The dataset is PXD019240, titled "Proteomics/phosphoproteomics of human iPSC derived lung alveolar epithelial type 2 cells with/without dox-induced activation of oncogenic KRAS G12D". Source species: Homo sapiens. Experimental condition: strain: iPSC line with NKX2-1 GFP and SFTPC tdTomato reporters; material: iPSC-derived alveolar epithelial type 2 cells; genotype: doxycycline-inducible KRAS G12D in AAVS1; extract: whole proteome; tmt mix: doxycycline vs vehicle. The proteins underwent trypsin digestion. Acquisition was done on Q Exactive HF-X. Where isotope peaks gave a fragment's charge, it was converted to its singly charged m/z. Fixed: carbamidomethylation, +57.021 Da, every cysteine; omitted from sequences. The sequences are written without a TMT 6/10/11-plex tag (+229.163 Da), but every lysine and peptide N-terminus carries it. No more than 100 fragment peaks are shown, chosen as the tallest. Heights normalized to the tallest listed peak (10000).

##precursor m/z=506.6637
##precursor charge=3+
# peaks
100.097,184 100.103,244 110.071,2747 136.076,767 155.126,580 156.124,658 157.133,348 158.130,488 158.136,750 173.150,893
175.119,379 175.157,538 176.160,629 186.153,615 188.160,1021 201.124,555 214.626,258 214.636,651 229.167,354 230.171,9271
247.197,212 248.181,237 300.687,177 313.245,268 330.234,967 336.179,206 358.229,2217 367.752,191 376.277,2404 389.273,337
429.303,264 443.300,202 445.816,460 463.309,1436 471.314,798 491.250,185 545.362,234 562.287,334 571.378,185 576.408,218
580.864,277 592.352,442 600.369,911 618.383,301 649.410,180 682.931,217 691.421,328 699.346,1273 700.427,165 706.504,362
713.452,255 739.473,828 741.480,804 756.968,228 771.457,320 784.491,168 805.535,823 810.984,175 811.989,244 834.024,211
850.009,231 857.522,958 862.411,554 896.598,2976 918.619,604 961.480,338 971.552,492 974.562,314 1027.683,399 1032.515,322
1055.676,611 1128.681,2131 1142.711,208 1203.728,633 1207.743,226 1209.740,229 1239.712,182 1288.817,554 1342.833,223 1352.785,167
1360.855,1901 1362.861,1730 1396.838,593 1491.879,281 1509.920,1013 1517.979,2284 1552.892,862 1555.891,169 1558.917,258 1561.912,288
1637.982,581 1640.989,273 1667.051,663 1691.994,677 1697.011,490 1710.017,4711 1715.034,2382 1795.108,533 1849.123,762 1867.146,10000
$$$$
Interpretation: FKALHSK (prob. 90%)
Modifications: only the fixed ones; Error: -0.4 ppm; Share of listed intensity explained: 27%; Cleavages seen: 6 of 6; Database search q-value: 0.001; Source protein: Small ribosomal subunit protein mS27 (MRPS27, Q92552); Residues: 334-340; Species: Homo sapiens
Assigned peaks: 376.277 = y1; 463.309 = y2; 600.369 = y3; 300.687 = y3^2; 713.452 = y4; 784.491 = y5; 571.378 = y6^2; 367.752 = b2^2; 805.535 = b3; 918.619 = b4; 1055.676 = b5; 1142.711 = b6; 706.504 = a2; 1027.683 = a5; 1517.979 = precursor; 110.071 = H immonium; 230.171 = whole tag